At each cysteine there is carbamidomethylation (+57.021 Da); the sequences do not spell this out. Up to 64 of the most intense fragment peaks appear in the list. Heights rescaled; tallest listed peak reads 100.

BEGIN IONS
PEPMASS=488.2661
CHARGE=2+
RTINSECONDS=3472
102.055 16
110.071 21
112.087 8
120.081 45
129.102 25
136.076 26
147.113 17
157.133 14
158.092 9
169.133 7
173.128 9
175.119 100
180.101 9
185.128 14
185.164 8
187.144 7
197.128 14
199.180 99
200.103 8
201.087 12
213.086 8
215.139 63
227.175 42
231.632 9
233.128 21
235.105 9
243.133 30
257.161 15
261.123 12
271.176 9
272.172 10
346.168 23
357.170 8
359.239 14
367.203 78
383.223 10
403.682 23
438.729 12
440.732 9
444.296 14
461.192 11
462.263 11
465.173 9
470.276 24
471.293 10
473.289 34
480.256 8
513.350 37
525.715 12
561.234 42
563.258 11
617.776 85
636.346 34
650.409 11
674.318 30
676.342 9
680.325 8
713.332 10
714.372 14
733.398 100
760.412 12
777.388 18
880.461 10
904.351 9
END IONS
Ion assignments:
175.119: y1 +R
636.346: y5
733.398: y6 +P
367.203: y6 2+
243.133: b2 +LE
158.092: y1-NH3
215.139: a2
102.055: imm. E
112.087: imm. R-NH3
136.076: imm. Y
Proposed peptide: LEPYGLQR (prob. 0.95)
PTMs: none; Chemical formula: C44H70N12O13; Mass error: -0.9 ppm; Intensity explained: 32%; Bond coverage: 3 of 7; Measured neutral mass: 974.518 Da; Order taken from the database: L1-E2, Y4-Q7

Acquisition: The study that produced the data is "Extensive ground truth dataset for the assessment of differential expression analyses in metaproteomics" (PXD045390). The sample was digested using trypsin. Instrument: Orbitrap Exploris 480 (fragmentation by HCD).